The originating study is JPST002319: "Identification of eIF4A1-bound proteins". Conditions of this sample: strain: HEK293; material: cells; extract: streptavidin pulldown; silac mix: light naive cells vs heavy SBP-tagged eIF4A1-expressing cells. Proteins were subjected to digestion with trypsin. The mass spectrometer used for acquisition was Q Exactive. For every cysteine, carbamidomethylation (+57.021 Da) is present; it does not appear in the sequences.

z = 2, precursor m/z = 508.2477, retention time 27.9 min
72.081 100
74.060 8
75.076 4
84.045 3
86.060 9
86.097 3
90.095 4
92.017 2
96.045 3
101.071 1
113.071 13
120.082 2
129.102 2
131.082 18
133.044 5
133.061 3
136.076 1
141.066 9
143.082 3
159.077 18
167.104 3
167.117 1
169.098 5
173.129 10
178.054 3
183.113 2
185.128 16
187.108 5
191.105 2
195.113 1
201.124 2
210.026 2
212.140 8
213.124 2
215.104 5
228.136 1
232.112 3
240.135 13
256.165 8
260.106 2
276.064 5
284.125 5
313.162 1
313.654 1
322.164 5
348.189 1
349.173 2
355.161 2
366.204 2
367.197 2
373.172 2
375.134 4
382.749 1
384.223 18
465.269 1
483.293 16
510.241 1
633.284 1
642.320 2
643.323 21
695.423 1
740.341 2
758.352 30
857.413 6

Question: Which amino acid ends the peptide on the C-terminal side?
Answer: R, arginine.

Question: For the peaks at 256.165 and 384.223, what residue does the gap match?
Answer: A gap of 128.058 fits glutamine (Q), residue mass 128.059.

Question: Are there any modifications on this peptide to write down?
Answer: Yes, list a heavy SILAC label on R9.

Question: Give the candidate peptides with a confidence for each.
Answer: GTVDCVQAR(+10)
Match confidence: near certain, 99%

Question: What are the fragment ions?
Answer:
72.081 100 imm V
74.060 8 imm T
75.076 4 unknown
84.045 3 imm Q-NH3
86.060 9 unknown
86.097 3 unknown
90.095 4 unknown
92.017 2 unknown
96.045 3 unknown
101.071 1 imm Q
113.071 13 unknown
120.082 2 unknown
129.102 2 unknown
131.082 18 a2
133.044 5 imm C(cam)
133.061 3 unknown
136.076 1 unknown
141.066 9 b2-H2O
143.082 3 unknown
159.077 18 b2
167.104 3 unknown
167.117 1 y1-H2O
169.098 5 unknown
173.129 10 int(TV-CO)
178.054 3 unknown
183.113 2 int(TV-H2O)
185.128 16 y1
187.108 5 int(VD-CO)
191.105 2 unknown
195.113 1 unknown
201.124 2 int(TV)
210.026 2 unknown
212.140 8 unknown
213.124 2 unknown
215.104 5 int(VD)
228.136 1 int(VQ)
232.112 3 int(CV-CO)
240.135 13 b3-H2O
256.165 8 y2
260.106 2 int(CV)
276.064 5 int(DC)
284.125 5 unknown
313.162 1 unknown
313.654 1 y5-NH3(2+)
322.164 5 y5(2+)
348.189 1 unknown
349.173 2 unknown
355.161 2 b4-H2O
366.204 2 unknown
367.197 2 y3-NH3
373.172 2 b4
375.134 4 int(VDC)
382.749 1 unknown
384.223 18 y3
465.269 1 unknown
483.293 16 y4
510.241 1 unknown
633.284 1 unknown
642.320 2 unknown
643.323 21 y5
695.423 1 unknown
740.341 2 y6-H2O
758.352 30 y6
857.413 6 y7

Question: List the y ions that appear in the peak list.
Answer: y1, y2, y3, y4, y5, y6 and y7.

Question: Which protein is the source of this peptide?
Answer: Programmed cell death protein 4 (PDCD4, Q53EL6), residues 284 to 292.

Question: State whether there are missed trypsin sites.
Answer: The peptide contains none.